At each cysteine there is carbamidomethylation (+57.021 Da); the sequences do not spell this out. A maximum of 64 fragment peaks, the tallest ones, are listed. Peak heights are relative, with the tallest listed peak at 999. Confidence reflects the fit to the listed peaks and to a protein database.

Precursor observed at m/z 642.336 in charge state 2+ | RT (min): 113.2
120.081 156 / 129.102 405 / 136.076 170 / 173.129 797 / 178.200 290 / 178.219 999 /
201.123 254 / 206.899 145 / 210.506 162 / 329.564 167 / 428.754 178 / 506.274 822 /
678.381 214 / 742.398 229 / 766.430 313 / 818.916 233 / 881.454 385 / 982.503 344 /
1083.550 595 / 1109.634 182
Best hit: SITTDFIPSFR, probability 99%
Chemical formula: C59H90N14O18; Calculated mass: 1282.6558 Da; Explained intensity: 52%; Cleavages seen: 5 of 10; Measured neutral mass: 1282.657 Da; Peptide ends: one end was not made by the enzyme; Residues the ladder does not order: S1-I2, F6-I7, P8-R11
Ions assigned: 506.274 [y4+], 766.430 [y6+], 881.454 [y7+], 982.503 [y8+], 1083.550 [y9+], 201.123 [b2+], 173.129 [a2+], 120.081 [imm F]

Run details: The biological material was derived from Macaca mulatta. Digestion enzyme: trypsin. Acquisition details: instrument Orbitrap Fusion Lumos, fragmentation HCD.